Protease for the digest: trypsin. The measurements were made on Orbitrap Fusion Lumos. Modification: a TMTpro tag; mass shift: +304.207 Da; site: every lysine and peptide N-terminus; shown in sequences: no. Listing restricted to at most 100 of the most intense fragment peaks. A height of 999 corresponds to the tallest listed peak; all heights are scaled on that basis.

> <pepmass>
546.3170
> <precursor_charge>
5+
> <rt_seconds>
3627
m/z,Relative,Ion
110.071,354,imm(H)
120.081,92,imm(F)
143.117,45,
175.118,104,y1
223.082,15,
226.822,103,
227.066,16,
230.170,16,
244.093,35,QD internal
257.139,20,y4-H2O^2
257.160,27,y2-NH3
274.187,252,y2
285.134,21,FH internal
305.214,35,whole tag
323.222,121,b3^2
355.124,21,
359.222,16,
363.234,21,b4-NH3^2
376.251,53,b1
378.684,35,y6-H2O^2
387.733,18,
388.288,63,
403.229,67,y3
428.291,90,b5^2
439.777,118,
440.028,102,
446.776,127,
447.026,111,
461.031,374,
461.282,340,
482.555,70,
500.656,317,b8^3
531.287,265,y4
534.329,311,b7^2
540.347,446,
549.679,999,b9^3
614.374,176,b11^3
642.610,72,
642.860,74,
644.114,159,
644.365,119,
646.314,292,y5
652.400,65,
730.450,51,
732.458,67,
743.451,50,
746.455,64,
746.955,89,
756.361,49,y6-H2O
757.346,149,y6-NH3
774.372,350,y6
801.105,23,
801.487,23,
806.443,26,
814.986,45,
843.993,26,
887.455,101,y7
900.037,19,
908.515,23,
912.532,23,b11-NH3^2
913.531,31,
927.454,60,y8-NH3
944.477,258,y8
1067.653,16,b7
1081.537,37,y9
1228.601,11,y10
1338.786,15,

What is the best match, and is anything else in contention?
{"ALRPLPDKFHGLQDQEVR": 0.99}

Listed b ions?
b1, b3, b5, b7, b8, b9 and b11.

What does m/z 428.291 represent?
That peak, m/z 428.291, is b5^2: the first 5 residues (ALRPL), charge 2+.